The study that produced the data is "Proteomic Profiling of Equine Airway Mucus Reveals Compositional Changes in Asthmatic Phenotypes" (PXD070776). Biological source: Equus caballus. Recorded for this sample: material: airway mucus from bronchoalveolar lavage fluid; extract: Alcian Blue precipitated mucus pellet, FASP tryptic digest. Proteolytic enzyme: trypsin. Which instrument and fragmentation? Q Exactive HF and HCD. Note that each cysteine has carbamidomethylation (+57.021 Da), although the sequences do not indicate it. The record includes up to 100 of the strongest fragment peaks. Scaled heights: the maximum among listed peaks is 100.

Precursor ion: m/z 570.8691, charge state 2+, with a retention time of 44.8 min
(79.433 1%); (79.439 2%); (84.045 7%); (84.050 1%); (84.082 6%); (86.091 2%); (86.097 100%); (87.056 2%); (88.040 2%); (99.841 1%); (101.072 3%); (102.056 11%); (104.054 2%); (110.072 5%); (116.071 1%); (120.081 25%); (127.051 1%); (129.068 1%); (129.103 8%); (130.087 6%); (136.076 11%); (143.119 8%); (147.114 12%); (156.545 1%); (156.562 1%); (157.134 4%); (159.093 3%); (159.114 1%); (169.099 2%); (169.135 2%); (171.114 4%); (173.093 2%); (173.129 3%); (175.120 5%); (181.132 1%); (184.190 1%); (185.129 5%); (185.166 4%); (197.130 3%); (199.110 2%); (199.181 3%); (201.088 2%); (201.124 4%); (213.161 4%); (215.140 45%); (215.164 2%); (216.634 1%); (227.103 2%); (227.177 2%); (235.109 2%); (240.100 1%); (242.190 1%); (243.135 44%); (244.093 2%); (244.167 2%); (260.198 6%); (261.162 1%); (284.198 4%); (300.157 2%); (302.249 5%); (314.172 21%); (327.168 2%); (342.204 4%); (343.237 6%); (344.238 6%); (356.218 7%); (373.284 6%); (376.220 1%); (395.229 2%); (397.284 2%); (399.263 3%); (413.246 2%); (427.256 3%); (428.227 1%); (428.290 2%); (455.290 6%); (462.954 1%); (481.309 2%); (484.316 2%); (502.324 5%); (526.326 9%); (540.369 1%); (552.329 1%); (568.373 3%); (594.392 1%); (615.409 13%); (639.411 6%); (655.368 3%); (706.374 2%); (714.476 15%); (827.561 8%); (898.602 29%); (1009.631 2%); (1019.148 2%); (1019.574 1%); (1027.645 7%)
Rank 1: LEALVLELLK
P(correct): 0.99
Modified residues: none; Formula: C54H97N11O15; Cleavages seen: 9 of 9; Species: Equus caballus; Neutral mass: 1139.724 Da
Peaks accounted for: 147.114 -> y1, 260.198 -> y2, 373.284 -> y3, 502.324 -> y4, 615.409 -> y5, 714.476 -> y6, 827.561 -> y7, 898.602 -> y8, 1027.645 -> y9, 243.135 -> b2, 314.172 -> b3, 427.256 -> b4, 526.326 -> b5, 639.411 -> b6, 129.103 -> y1-H2O, 130.087 -> y1-NH3, 484.316 -> y4-H2O, 1009.631 -> y9-H2O, 215.140 -> a2, 399.263 -> a4, 157.134 -> internal-AL-CO, 173.093 -> internal-EA-CO, 185.129 -> internal-AL, 185.166 -> internal-LV-CO, 199.181 -> internal-LL-CO, 201.088 -> internal-EA, 213.161 -> internal-LV, 227.177 -> internal-LL, 284.198 -> internal-ALV, 342.204 -> internal-VLE, 356.218 -> internal-LEL, 397.284 -> internal-ALVL, 455.290 -> internal-LVLE, 84.045 -> imm. E-H2O, 84.082 -> imm. K-NH3, 86.097 -> imm. L/I, 102.056 -> imm. E